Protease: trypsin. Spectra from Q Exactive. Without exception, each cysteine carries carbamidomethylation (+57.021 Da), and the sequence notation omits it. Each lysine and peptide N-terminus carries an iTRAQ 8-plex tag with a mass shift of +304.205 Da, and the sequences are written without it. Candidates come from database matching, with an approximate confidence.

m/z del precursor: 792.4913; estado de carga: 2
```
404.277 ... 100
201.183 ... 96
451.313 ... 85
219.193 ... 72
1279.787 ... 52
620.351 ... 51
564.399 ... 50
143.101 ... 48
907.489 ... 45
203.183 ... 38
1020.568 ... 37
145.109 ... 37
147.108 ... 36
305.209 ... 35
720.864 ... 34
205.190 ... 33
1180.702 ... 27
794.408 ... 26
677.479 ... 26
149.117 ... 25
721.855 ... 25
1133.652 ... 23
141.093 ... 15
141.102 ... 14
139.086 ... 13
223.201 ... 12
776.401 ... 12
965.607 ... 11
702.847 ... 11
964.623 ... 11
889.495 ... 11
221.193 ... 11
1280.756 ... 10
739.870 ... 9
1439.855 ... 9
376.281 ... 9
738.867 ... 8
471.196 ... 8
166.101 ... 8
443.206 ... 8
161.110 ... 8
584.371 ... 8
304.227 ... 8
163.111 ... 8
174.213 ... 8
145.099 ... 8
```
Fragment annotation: 451.313 y1 | 564.399 y2 | 677.479 y3 | 964.623 y6 | 1180.702 y8 | 404.277 b1 | 620.351 b3 | 794.408 b5 | 907.489 b6 | 1020.568 b7 | 1133.652 b8 | 776.401 b5-H2O | 889.495 b6-H2O | 376.281 a1 | 305.209 tag ion
Rank 1: VTDSSIIIK
ID confidence: 99%
Modifications: only the fixed ones
Molecular formula: C57[13C]14H126N16[15N]2O21
Precursor error: -4.7 ppm
Bond coverage: 6 of 8
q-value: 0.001
Source protein: F-box only protein 50 (F2X8D1)
Location: 222-230
Taxon: Ctenopharyngodon idella